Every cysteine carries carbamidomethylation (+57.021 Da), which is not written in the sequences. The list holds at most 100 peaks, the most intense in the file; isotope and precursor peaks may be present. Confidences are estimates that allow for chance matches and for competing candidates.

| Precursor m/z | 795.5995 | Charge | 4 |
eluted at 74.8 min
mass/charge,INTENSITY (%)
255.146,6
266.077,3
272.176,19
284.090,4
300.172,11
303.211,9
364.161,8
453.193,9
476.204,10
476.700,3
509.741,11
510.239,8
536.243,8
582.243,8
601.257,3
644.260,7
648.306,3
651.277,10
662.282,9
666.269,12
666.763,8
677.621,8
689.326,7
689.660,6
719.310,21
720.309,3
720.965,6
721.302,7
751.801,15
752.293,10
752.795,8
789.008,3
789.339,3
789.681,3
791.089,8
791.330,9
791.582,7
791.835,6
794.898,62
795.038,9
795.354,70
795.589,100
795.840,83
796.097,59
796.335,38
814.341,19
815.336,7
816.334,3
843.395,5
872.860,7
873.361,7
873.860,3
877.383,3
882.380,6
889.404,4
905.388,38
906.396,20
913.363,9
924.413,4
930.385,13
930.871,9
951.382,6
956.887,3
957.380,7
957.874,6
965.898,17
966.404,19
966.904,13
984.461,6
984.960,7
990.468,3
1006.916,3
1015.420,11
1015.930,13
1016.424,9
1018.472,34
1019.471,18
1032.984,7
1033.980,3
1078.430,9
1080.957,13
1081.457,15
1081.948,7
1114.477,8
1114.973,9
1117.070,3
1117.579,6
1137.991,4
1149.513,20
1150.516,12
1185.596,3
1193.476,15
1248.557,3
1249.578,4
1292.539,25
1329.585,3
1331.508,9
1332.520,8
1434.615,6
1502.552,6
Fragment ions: 364.161 y3 | 536.243 y5 | 651.277 y6 | 814.341 y7 | 951.382 y8 | 476.204 y8^2 | 752.293 y14^2 | 930.871 y17^2 | 677.621 y19^3 | 1137.991 y21^2 | 662.282 b5 | 719.310 b6 | 905.388 b7 | 453.193 b7^2 | 1018.472 b8 | 509.741 b8^2 | 1149.513 b9 | 1248.557 b10 | 1331.508 y12-18 | 666.269 y12-18^2 | 957.380 y18-18^2 | 1006.916 y19-18^2 | 791.089 precursor-18^4 | 791.330 precursor-17^4 | 795.589 precursor^4 | 272.176 int WL-28 | 300.172 int WL | 510.239 b8^2 iso1 | 720.309 b6 iso1 | 752.795 y14^2 iso1 | 791.582 precursor-17^4 iso1 | 791.835 precursor-17^4 iso2 | 795.840 precursor^4 iso1 | 796.097 precursor^4 iso2 | 906.396 b7 iso1 | 957.874 y18-18^2 iso1 | 1019.471 b8 iso1 | 1150.516 b9 iso1 | 1332.520 y12-18 iso1
Best match: RFENDGWLMVADNKGN[-17.0265]PDGEHYDATCGK
Assignment confidence: 0.60

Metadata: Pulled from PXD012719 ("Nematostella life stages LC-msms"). The sample material stems from Nematostella vectensis. The protease used was trypsin. Instrument used: Q Exactive. Fragmentation used: HCD.